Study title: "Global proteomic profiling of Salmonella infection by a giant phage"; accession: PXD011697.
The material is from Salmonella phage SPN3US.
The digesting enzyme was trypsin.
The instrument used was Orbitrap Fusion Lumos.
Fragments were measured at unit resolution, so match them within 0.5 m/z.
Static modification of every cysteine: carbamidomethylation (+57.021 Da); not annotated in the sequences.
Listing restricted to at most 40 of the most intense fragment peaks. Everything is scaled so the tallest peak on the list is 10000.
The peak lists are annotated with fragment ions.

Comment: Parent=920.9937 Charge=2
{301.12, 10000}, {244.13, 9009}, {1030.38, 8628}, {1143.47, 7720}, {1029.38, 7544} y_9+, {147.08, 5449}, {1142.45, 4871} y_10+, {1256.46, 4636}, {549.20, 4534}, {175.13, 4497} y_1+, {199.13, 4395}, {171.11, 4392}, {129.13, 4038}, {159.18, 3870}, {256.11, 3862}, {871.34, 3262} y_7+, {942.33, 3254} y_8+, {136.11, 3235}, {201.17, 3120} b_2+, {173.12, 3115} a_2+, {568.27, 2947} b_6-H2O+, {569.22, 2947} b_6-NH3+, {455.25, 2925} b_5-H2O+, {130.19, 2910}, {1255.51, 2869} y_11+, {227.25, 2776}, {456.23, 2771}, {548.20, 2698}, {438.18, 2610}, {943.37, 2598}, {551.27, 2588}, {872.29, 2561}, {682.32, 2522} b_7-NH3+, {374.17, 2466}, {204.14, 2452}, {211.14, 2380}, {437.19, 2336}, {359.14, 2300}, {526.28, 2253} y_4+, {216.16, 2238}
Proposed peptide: SLGNTLLLSASEETIHR
Match confidence: 0.99
Modifications: none
Molecular formula: C78H133N23O28
Explained intensity: 30%
Backbone bonds with an ion: 8 of 16
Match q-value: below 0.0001
Measured neutral mass: 1839.973 Da